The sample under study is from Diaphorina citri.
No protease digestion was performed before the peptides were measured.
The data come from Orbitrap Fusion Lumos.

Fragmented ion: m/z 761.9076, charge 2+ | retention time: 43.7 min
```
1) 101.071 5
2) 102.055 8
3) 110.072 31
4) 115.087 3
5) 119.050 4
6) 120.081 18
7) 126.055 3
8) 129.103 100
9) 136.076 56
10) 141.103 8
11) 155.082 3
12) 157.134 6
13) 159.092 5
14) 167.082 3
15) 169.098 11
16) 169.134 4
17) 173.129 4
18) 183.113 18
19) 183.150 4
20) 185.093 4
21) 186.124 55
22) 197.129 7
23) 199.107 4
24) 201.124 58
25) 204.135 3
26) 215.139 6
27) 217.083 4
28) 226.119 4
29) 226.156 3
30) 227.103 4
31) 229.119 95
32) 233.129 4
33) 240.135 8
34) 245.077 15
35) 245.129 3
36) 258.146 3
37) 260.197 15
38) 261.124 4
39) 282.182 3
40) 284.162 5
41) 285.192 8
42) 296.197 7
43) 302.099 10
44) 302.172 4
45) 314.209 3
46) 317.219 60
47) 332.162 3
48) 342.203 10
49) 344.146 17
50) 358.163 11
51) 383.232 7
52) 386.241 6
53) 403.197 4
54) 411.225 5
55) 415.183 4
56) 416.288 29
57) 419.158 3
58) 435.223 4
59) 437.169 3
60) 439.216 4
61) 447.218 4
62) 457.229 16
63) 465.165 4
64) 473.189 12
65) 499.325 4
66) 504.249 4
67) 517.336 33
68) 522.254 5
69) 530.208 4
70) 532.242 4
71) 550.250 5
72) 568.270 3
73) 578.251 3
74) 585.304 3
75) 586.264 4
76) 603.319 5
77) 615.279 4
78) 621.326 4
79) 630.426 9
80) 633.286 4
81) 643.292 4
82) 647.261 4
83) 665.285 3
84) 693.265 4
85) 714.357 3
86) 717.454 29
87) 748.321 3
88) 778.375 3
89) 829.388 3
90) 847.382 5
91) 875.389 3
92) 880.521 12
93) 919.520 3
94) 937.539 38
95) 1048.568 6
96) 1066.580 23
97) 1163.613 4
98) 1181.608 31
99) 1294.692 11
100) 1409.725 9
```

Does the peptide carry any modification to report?
None.

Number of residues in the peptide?
The peptide has 14 residues.

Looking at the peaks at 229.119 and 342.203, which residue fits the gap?
That is a gap of 113.084, so it matches leucine or isoleucine (L/I) (residue mass 113.084).

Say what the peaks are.
102.055 → Imm-E
136.076 → Imm-Y
186.124 → int. GK
197.129 → int. LT-H2O
201.124 → a2
215.139 → int. LT
217.083 → int. DE-CO
229.119 → b2
240.135 → int. TVG-H2O
245.077 → int. DE
258.146 → int. TVG
260.197 → y2
284.162 → int. SLT-H2O
285.192 → int. VGK
302.099 → int. DEG
302.172 → int. SLT
314.209 → a3
317.219 → y3
342.203 → b3
344.146 → int. DLD
358.163 → int. LDE
386.241 → int. TVGK
415.183 → int. LDEG
416.288 → y4
437.169 → int. EGYS
439.216 → b4-H2O
457.229 → b4
465.165 → int. DEGY
473.189 → int. DLDE
499.325 → y5-H2O
517.336 → y5
568.270 → b5-H2O
630.426 → y6
643.292 → b6
717.454 → y7
875.389 → b8-H2O
880.521 → y8
919.520 → y9-H2O
937.539 → y9
1048.568 → y10-H2O
1066.580 → y10
1181.608 → y11
1294.692 → y12
1409.725 → y13

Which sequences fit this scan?
LDLDEGYSLTVGKL
Match confidence: 0.99

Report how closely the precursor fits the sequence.
Theoretical m/z = 761.9036, thus error = +5.3 ppm.

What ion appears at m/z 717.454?
What appears at m/z 717.454 is y7, namely the last 7 residues (SLTVGKL), charge 1+.

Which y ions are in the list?
y2, y3, y4, y5, y6, y7, y8, y9, y10, y11, y12 and y13.